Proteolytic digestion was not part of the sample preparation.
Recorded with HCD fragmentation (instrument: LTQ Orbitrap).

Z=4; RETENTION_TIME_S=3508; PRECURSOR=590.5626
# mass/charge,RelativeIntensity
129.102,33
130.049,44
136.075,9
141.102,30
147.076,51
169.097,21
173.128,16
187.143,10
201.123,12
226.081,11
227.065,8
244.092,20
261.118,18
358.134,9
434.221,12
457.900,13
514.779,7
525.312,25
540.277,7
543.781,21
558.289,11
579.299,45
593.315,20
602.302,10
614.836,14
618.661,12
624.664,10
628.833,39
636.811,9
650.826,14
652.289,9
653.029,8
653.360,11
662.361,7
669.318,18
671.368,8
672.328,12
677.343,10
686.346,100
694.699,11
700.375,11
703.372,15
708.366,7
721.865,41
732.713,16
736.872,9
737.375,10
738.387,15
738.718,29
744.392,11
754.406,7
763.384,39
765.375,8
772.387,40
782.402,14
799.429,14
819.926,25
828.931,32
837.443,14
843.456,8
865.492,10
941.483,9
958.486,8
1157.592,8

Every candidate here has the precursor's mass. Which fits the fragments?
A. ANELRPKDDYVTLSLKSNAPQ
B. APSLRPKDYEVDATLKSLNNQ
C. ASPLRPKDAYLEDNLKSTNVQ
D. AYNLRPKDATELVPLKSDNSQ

Select B (APSLRPKDYEVDATLKSLNNQ). A count of matched b and y ions gives 2 for A, 19 for B, 5 for C and 3 for D.

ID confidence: 99%
Peak assignments: [(130.049, "y(1)-NH3+"), (136.075, "Imm-Y"), (141.102, "a(2)+"), (147.076, "y(1)+"), (169.097, "b(2)+"), (173.128, "internal SL-CO"), (201.123, "internal SL"), (244.092, "y(2)-NH3+"), (261.118, "y(2)+"), (358.134, "y(3)-NH3+"), (457.900, "b(12)+++"), (514.779, "b(9)++"), (525.312, "b(5)+"), (579.299, "b(10)++"), (624.664, "b(17)+++"), (628.833, "b(11)++"), (662.361, "b(18)+++"), (677.343, "b(12)-H2O++"), (686.346, "b(12)++"), (700.375, "b(19)+++"), (703.372, "y(6)+"), (721.865, "b(13)++"), (738.387, "b(20)+++"), (738.718, "b(20)+++ isotope"), (763.384, "b(14)-H2O++"), (772.387, "b(14)++"), (799.429, "y(7)-NH3+"), (819.926, "b(15)-H2O++"), (828.931, "b(15)++"), (865.492, "b(8)+"), (1157.592, "b(10)+")]